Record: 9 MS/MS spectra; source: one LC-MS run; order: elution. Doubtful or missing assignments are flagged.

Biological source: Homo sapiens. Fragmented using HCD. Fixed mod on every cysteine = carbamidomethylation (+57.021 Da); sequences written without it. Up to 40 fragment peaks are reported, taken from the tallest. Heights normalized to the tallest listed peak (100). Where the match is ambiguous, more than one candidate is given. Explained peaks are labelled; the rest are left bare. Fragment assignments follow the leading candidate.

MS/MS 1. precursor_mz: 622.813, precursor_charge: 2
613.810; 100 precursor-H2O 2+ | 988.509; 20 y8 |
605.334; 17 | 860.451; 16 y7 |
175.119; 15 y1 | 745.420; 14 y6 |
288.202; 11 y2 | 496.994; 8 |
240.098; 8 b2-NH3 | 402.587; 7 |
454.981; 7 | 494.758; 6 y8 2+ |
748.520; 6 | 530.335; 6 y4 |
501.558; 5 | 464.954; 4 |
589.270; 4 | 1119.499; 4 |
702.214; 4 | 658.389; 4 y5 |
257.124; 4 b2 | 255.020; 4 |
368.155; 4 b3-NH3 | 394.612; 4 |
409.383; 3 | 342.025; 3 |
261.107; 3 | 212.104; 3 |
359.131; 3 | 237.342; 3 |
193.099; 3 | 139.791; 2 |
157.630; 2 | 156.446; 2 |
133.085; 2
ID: QQQDSQELLR, probability 99%
Chemical formula: C50H85N17O20 | Protein: Ubiquitin carboxyl-terminal hydrolase 16 (USP16, Q9Y5T5)

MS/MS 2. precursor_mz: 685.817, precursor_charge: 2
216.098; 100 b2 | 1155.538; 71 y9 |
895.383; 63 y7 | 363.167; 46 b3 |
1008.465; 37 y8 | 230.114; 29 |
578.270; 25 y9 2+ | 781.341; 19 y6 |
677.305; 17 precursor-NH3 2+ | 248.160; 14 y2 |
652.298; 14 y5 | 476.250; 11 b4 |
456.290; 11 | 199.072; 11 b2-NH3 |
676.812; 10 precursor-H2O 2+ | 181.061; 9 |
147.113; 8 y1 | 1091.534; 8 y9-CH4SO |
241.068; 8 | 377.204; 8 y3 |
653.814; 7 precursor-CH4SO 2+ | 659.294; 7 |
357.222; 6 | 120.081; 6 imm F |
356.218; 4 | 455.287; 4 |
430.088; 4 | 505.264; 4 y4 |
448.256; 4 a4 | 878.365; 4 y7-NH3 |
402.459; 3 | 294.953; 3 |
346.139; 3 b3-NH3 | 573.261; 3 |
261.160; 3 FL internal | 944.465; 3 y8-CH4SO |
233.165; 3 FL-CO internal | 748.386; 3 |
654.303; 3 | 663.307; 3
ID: SQFLNEM(ox)QETK, probability 99%
Chemical formula: C57H91N15O22S | Protein: Ubiquitin carboxyl-terminal hydrolase 16 (USP16, Q9Y5T5)

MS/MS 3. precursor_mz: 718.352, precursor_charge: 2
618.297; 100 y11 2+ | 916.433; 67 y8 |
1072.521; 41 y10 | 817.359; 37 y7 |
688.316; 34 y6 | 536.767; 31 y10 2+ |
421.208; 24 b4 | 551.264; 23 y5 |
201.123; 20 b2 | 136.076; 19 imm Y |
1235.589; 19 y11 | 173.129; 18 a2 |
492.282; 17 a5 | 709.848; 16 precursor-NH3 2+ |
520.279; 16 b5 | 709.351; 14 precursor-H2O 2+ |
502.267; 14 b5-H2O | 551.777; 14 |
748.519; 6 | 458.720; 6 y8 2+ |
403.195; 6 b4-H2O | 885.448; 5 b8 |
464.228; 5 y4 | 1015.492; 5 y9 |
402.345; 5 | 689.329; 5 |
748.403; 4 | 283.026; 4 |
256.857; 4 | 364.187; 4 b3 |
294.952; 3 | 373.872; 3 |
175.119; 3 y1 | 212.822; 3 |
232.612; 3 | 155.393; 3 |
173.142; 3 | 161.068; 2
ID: SLYGVVEHSGTMR, probability 99%
Chemical formula: C61H98N18O20S | Protein: Ubiquitin carboxyl-terminal hydrolase 16 (USP16, Q9Y5T5)

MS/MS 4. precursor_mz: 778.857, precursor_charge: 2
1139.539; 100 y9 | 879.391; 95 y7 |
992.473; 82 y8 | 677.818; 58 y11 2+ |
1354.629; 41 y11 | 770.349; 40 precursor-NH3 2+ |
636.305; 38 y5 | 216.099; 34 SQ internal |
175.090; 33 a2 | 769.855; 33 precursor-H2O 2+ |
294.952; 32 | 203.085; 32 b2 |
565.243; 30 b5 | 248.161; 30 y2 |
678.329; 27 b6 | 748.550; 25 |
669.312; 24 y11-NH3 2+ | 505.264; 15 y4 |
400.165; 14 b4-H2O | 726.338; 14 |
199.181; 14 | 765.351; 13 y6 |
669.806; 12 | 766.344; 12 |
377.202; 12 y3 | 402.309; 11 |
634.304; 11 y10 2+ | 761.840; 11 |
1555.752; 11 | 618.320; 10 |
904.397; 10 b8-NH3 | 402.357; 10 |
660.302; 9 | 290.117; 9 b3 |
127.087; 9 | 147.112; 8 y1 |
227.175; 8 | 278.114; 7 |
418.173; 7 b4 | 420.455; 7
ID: AMSQFLNEMQETK, probability 99%
Chemical formula: C65H105N17O23S2 | Protein: Ubiquitin carboxyl-terminal hydrolase 16 (USP16, Q9Y5T5)

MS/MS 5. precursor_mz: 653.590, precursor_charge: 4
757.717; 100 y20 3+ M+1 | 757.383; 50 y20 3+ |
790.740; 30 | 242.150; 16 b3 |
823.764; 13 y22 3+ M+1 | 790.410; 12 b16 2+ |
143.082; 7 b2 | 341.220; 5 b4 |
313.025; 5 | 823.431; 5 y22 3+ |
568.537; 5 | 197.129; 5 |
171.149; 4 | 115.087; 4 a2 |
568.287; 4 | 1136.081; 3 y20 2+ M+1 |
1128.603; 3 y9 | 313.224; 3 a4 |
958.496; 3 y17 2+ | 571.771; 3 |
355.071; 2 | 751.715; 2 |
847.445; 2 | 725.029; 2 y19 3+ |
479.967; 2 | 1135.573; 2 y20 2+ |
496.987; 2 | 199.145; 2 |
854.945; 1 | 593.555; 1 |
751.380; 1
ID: AAVVPEQHASVAGQHPLDWLLTDR with an M+1 precursor, probability 90%
Chemical formula: C116H180N34O35 | Protein: BMP/retinoic acid-inducible neural-specific protein 2 (BRINP2, Q9C0B6)

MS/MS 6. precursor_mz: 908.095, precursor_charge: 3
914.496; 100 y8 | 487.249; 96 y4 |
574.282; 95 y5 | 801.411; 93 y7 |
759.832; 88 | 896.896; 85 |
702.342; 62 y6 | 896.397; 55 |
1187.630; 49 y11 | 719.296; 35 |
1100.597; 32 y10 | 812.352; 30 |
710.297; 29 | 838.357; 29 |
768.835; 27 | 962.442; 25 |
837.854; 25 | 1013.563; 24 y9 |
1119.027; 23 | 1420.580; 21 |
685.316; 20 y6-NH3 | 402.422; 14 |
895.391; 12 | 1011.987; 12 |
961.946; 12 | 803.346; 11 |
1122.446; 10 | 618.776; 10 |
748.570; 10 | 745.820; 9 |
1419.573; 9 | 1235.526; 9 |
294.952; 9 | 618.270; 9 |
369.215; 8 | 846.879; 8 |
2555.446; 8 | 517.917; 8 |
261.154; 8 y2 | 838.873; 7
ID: (carb)-GPLGCSNYDNLDSVSSVLVQSPENK, probability 90%
Chemical formula: C113H180N32O44S

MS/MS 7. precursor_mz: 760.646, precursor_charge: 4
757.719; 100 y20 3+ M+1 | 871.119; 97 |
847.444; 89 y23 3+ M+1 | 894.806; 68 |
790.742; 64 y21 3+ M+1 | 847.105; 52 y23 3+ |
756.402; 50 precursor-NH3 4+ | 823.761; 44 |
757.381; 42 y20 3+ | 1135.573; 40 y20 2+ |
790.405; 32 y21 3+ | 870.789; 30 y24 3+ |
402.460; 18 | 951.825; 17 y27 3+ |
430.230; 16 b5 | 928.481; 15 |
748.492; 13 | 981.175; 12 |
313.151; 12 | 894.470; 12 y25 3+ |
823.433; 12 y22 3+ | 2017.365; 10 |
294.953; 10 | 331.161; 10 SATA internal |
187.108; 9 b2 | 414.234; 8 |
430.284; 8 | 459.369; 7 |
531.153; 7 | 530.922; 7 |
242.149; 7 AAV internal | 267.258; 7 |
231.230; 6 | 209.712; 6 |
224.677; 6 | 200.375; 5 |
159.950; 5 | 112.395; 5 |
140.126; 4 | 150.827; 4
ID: VSATAAAVVPEQHASVAGQHPLDWLLTDR, probability 90%
Chemical formula: C134H211N39O42 | Protein: BMP/retinoic acid-inducible neural-specific protein 2 (BRINP2, Q9C0B6)

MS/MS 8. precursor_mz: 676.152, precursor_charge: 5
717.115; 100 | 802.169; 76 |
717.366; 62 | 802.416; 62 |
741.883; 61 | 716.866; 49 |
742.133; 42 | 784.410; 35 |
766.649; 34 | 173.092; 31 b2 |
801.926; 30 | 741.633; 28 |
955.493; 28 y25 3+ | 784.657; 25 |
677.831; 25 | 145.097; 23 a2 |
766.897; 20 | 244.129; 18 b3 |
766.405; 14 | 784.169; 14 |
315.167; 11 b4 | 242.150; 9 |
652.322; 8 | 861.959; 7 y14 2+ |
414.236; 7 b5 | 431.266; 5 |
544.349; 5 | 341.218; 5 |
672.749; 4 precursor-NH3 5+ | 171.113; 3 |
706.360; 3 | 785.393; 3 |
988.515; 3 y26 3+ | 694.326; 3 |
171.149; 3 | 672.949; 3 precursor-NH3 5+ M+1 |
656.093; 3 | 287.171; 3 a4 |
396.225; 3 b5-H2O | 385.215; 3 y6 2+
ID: TAAAVVPEQHASVAGQHPLDWLLTDRGPFHR, probability 60%

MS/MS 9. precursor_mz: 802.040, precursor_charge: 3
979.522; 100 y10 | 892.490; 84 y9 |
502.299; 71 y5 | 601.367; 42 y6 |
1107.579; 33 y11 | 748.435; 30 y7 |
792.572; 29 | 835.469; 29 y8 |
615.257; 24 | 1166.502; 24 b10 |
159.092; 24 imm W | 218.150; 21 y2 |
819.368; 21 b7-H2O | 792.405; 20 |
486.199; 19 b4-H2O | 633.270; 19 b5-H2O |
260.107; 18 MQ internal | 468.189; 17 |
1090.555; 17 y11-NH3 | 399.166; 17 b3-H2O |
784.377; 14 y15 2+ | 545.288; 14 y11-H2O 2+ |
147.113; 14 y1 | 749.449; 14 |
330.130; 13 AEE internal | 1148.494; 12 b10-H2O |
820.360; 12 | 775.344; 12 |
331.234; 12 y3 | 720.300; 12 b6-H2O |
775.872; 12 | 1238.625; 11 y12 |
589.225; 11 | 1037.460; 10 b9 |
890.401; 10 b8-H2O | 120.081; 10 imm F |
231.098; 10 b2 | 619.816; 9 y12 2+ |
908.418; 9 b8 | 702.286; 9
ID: ETWSFSVAEEMQSGSFVGNLAK, probability 99%
Chemical formula: C106H158N26O36S | Protein: Protocadherin beta-11 (PCDHB11, Q9Y5F2)